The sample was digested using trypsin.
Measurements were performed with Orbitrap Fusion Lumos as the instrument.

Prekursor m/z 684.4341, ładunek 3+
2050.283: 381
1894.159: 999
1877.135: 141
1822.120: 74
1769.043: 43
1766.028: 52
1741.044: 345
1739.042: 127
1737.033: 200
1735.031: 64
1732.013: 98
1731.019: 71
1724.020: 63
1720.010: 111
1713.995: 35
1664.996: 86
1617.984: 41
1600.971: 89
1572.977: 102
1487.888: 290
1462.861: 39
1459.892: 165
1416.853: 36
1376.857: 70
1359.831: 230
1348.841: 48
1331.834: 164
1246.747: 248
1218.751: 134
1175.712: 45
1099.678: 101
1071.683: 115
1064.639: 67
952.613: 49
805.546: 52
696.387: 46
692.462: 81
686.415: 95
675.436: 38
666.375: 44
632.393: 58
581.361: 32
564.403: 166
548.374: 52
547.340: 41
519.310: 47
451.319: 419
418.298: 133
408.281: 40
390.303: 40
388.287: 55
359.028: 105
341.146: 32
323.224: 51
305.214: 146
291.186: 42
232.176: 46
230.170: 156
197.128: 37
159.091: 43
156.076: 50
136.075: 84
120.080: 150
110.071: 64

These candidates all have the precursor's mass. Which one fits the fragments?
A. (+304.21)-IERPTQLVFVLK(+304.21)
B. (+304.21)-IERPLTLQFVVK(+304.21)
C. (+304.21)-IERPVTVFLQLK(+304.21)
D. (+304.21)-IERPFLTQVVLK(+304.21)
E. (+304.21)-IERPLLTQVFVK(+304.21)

(+304.21)-IERPVTVFLQLK(+304.21), option C. A count of matched b and y ions gives 7 for A, 5 for B, 13 for C, 8 for D and 5 for E.

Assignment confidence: firm, 99%
Peak labels:
451.319 → y1
564.403 → y2
692.462 → y3
805.546 → y4
952.613 → y5
1348.841 → y9
418.298 → b1
547.340 → b2
1099.678 → b7
1246.747 → b8
1359.831 → b9
1487.888 → b10
1600.971 → b11
1331.834 → y9-NH3
686.415 → b3-NH3
390.303 → a1
1071.683 → a7
1218.751 → a8
1459.892 → a10
1572.977 → a11
120.080 → Imm-F
305.214 → cleaved tag